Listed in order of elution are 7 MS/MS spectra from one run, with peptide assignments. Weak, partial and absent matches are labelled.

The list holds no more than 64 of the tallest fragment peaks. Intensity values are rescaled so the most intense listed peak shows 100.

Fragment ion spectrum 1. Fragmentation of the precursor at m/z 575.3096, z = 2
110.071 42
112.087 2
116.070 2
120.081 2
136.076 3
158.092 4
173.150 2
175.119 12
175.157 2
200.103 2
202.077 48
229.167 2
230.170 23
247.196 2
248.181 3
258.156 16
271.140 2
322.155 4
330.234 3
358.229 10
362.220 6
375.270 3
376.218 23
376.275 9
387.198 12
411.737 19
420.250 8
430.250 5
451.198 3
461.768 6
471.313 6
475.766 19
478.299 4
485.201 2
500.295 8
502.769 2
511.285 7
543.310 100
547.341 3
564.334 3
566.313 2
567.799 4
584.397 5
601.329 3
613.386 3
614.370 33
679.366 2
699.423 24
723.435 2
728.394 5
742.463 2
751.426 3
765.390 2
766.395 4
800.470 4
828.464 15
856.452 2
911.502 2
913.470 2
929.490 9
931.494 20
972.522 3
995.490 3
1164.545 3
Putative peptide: [+229.1629]-QLLDEM[+15.9949]R, 85%
Assignments:
543.310 precursor-CH4SO++
699.423 b4
230.170 whole tag
258.156 y2-CH4SO
828.464 b5
387.198 y3-CH4SO
175.119 y1
358.229 b1
471.313 b2
728.394 y6-CH4SO
584.397 b3
800.470 a5
322.155 y2
158.092 y1-NH3
330.234 a1
451.198 y3
911.502 b6-CH4SO
112.087 Imm-R-NH3

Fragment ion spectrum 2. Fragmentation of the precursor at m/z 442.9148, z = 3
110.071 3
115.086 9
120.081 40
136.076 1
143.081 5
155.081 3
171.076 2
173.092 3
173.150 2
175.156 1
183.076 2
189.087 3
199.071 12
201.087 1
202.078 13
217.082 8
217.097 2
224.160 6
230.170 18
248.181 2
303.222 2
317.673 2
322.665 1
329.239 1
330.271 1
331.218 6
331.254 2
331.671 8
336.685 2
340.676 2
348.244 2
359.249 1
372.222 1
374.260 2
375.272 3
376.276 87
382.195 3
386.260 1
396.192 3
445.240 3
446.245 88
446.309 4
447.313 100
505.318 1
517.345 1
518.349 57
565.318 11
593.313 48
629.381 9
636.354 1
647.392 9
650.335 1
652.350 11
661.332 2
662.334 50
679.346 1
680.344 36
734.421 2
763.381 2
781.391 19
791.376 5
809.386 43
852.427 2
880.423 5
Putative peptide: no reliable match

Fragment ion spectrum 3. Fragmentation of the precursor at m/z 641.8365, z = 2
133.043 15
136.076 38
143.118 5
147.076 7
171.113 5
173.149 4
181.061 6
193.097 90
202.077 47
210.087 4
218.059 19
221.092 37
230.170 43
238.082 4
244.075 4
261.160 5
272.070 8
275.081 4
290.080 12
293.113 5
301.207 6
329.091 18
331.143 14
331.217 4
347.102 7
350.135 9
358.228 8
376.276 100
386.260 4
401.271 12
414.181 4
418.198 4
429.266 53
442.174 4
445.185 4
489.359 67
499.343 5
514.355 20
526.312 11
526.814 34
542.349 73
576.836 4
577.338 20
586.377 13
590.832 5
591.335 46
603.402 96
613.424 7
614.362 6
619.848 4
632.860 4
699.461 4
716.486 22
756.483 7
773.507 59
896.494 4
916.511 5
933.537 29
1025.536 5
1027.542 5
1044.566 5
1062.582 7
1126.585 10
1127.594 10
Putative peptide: GYEC[+57.0215]GLNLK[+229.1629], 99%
Assignments:
376.276 y1
603.402 y3
193.097 a2
489.359 y2
773.507 y5
230.170 whole tag
136.076 Imm-Y
221.092 b2
933.537 y6
716.486 y4
218.059 C[+57.0215]G internal
329.091 EC[+57.0215]G-H2O internal
133.043 Imm-C(cam)
331.143 C[+57.0215]GL internal
586.377 y3-NH3
290.080 EC[+57.0215] internal
350.135 b3
272.070 EC[+57.0215]-H2O internal
1062.582 y7
756.483 y5-NH3
347.102 EC[+57.0215]G internal
171.113 GL internal
916.511 y6-NH3
1044.566 y7-H2O
143.118 GL-CO internal
293.113 YE internal
445.185 C[+57.0215]GLN internal
699.461 y4-NH3

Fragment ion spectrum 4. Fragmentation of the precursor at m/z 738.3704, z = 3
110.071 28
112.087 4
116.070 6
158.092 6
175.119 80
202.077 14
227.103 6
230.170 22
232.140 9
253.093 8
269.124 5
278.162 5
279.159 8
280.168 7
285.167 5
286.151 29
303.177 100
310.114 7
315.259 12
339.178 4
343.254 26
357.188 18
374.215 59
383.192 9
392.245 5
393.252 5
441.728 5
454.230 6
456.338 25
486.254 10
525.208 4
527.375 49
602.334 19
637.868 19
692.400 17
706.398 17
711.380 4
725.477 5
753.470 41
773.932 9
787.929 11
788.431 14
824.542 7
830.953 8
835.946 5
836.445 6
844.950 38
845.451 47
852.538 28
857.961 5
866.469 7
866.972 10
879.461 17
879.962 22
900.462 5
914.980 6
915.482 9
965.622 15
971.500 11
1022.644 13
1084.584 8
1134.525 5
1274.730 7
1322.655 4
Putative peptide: [+229.1629]-ILAPEVIGHDHYNC[+47.9847]AQR, 90%
Assignments:
303.177 y2
175.119 y1
374.215 y3
527.375 b3
845.451 b13++ iso1
753.470 b5
844.950 b13++
286.151 y2-NH3
110.071 Imm-H
852.538 b6
343.254 b1
456.338 b2
230.170 whole tag
637.868 b10++
357.188 y3-NH3
706.398 b11++
965.622 b7
788.431 b12++ iso1
1022.644 b8
315.259 a1
787.929 b12++
253.093 HD internal
824.542 a6
310.114 GHD internal
1274.730 b10
836.445 b13-NH3++
227.103 PE internal
158.092 y1-NH3
285.167 y2-H2O
725.477 a5
835.946 b13-H2O++
112.087 Imm-R-NH3
525.208 y4

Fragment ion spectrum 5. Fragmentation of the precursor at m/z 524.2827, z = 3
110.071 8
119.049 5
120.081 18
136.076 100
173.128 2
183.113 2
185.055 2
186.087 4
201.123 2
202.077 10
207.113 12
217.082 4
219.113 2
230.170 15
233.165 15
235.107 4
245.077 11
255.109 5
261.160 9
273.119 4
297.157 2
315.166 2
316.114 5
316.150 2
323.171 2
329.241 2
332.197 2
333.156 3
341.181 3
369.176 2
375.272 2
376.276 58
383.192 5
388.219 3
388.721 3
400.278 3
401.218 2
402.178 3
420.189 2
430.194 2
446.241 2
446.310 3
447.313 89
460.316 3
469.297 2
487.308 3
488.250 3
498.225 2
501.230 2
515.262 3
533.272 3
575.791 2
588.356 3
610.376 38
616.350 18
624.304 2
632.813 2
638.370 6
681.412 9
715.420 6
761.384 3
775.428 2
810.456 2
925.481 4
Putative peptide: LFANSIDEAYAK[+229.1629], 99%
Assignments:
136.076 Imm-Y
447.313 y2
376.276 y1
610.376 y3
120.081 Imm-F
230.170 whole tag
233.165 a2
207.113 AY-CO internal
245.077 DE internal
261.160 b2
681.412 y4
316.114 DEA internal
255.109 ANS-H2O internal
273.119 ANS internal
925.481 y6
235.107 AY internal
186.087 AN internal
217.082 DE-CO internal
533.272 b5
515.262 b5-H2O
333.156 FAN internal
761.384 b7
810.456 y5
316.150 SID internal
315.166 NSI internal
332.197 b3
446.241 b4
173.128 SI-CO internal
430.194 NSID internal
297.157 NSI-H2O internal
183.113 SI-H2O internal
219.113 FA internal
201.123 SI internal
420.189 FANS internal

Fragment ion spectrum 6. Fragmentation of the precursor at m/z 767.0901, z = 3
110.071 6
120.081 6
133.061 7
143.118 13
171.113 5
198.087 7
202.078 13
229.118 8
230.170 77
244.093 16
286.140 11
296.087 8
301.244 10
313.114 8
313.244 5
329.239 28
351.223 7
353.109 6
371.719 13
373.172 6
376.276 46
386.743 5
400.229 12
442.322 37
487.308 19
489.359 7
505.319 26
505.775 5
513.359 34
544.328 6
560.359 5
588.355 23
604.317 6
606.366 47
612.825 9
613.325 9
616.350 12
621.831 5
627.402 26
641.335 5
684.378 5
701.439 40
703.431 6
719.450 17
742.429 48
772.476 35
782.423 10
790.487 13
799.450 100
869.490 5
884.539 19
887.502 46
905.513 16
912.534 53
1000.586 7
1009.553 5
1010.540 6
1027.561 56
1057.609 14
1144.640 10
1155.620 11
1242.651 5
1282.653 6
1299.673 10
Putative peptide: not identified

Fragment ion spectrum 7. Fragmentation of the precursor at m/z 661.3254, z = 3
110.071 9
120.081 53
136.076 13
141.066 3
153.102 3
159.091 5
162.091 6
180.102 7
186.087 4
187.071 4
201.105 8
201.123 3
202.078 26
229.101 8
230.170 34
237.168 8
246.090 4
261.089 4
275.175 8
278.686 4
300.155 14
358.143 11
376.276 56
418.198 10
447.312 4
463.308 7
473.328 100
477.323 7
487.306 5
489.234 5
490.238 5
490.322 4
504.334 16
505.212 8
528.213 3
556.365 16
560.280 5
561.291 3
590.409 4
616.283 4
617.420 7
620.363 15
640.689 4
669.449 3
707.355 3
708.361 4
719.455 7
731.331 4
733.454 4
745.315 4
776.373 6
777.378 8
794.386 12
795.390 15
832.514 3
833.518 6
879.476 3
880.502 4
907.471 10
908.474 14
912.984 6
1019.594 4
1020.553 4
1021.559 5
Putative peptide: ADLMNAEPMEFIM[+15.9949]PK[+229.1629], 99%
Assignments:
473.328 y2
376.276 y1
120.081 Imm-F
230.170 whole tag
556.365 y3-CH4SO
620.363 y3
300.155 b3
358.143 EPM internal
229.101 PM internal
201.105 PM-CO internal
237.168 y2++
505.212 PMEF internal
187.071 b2
186.087 NA internal
246.090 MN internal
733.454 y4
261.089 ME internal
745.315 b7
528.213 b5-NH3
669.449 y4-CH4SO

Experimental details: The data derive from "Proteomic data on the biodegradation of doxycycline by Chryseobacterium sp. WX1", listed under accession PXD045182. Sampled organism(s): Chryseobacterium sp. P567. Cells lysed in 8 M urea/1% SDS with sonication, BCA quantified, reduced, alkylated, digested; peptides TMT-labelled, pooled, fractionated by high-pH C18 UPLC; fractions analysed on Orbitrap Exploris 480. Conditions of this sample: strain: WX1; material: cells; time: 24 h; medium: doxycycline degradation medium. Enzyme used for proteolysis: trypsin. These are HCD spectra acquired on Orbitrap Exploris 480.